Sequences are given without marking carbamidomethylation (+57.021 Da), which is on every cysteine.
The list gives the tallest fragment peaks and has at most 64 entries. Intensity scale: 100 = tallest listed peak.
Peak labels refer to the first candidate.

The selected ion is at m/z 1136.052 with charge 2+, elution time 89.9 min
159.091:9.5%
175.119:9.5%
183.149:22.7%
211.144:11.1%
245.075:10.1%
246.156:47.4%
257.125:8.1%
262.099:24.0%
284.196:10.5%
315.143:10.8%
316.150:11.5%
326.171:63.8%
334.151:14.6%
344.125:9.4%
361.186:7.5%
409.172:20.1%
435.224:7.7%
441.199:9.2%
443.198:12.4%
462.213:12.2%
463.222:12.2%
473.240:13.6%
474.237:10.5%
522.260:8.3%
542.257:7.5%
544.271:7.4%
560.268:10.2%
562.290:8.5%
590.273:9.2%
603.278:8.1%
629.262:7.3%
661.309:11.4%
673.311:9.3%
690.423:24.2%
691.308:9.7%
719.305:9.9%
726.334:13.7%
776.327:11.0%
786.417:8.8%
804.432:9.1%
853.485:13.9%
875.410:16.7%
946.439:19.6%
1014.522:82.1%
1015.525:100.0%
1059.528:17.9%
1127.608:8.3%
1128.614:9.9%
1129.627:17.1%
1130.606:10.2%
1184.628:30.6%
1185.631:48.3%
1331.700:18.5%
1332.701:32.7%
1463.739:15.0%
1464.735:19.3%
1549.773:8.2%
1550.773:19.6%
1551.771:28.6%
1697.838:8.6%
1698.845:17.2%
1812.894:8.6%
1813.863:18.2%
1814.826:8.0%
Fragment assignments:
159.09	imm. W
245.08	y2-NH3
262.10	y2
316.15	b2-H2O
334.15	b2
409.17	y3
462.21	b3
522.26	y4
590.27	b4
661.31	b5
776.33	b6
875.41	b7
946.44	b8
1059.53	b9
Hits: {"FWQQADVAIAQGTYGLLFNE": "probable"}
Monoisotopic mass: 2270.1008 Da; Explained intensity: 18%; Bonds covered: 11 of 19; Species: Psylliodes chrysocephalus; Observed mass: 2270.089 Da; Order not fixed by the main ion series: F1-W2, A10-L16, N19-E20

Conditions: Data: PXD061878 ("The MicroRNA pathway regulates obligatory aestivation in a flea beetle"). The sample was prepared from Psylliodes chrysocephalus. Sample details: material: whole body, adult females (pool of 4). Proteins were proteolysed with trypsin. For these measurements the instrument was Q Exactive and fragmentation was done by HCD.